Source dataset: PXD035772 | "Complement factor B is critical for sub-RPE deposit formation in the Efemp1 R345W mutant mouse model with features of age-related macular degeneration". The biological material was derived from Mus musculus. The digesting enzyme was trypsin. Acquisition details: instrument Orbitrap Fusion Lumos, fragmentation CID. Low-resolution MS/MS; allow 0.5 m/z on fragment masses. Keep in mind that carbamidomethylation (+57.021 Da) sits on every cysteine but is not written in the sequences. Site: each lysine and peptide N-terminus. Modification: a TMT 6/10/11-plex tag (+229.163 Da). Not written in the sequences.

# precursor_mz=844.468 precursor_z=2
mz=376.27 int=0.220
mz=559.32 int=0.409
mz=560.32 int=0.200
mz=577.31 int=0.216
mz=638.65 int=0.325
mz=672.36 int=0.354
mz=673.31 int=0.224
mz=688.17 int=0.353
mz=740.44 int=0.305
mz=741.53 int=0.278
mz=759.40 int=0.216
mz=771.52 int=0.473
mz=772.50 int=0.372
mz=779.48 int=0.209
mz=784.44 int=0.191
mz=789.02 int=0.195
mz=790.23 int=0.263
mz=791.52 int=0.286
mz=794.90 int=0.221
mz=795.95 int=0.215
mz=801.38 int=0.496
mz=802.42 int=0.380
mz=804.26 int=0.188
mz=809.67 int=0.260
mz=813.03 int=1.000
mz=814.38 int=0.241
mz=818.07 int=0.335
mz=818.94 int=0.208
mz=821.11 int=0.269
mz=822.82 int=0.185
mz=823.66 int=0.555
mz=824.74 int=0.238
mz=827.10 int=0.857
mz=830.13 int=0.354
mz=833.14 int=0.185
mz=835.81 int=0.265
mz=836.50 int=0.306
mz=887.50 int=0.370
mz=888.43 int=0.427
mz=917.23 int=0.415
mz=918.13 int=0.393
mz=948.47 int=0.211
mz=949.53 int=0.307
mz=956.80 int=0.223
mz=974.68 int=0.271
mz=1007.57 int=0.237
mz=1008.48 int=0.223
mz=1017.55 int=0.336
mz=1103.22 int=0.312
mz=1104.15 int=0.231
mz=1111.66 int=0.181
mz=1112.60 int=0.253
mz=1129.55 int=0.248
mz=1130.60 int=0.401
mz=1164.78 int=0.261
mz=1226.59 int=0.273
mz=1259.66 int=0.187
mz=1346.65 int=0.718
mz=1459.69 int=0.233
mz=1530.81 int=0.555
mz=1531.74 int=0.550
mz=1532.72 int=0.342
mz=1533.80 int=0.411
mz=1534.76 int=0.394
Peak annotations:
376.27	y1 +K
577.31	y3 +NS
740.44	y4 +Y
887.50	y5 +F
1129.55	y7 +LE
559.32	b3 +LSE
672.36	b4 +L
801.38	b5 +E
948.47	b6 +F
1111.66	b7 +Y
1112.60	y7-NH3
Proposed peptides:
1. LSELEFYNSK (prob. 0.90)
Modifications: only the fixed ones
Explained intensity: 16%
Protein match: Periplakin (Ppl, Q9R269)
Taxon: Mus musculus